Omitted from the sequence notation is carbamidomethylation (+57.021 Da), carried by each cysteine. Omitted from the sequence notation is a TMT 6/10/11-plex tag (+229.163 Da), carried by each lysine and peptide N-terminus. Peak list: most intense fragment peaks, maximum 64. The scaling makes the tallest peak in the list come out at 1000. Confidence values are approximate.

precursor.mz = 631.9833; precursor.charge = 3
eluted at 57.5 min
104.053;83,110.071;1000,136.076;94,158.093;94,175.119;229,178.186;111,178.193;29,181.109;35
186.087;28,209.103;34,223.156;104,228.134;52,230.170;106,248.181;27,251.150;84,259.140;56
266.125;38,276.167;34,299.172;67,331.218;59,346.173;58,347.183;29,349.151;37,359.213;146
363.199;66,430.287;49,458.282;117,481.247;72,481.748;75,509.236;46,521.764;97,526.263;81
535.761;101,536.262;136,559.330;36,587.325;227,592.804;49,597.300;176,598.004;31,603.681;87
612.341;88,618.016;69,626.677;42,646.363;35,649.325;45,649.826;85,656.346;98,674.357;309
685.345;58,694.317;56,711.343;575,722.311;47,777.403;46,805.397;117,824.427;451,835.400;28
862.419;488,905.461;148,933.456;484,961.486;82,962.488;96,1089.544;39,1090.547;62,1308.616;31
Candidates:
#1 EVESMGAHLNAYSTR | secure
Molecular formula: C77[13C]4H129N22[15N]O27S
Bonds covered: 14 of 14
Neutral mass: 1892.928 Da
Order taken from the database: none
Fragment annotation:
M immonium	104.053
H immonium	110.071
Y immonium	136.076
y1-NH3+	158.093
y1+	175.119
int(AH-CO)	181.109
int(NA)	186.087
int(AH)	209.103
int(HL-CO)	223.156
int(LN)	228.134
cleaved tag	230.170
int(HL)	251.150
y2-NH3+	259.140
int(GAH)	266.125
y2+	276.167
int(LNA)	299.172
a1+	331.218
y3-NH3+	346.173
int(NAY)	349.151
b1+	359.213
y3+	363.199
a2+	430.287
b2+	458.282
y8++	481.247
y8++ isotope	481.748
y4-NH3+	509.236
y4+	526.263
b8++	535.761
a3+	559.330
b3+	587.325
y5+	597.300
a4+	646.363
b10++	649.325
b4-H2O+	656.346
b4+	674.357
y6-NH3+	694.317
y6+	711.343
a5+	777.403
b5+	805.397
y7+	824.427
b6+	862.419
a7+	905.461
b7+	933.456
y8+	961.486
y8+ isotope	962.488
y10+	1089.544

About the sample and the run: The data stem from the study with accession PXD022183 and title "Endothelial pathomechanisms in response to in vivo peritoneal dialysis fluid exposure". Derived from Homo sapiens. Enzyme used for proteolysis: trypsin. Fragmentation by HCD; spectra measured on Q Exactive.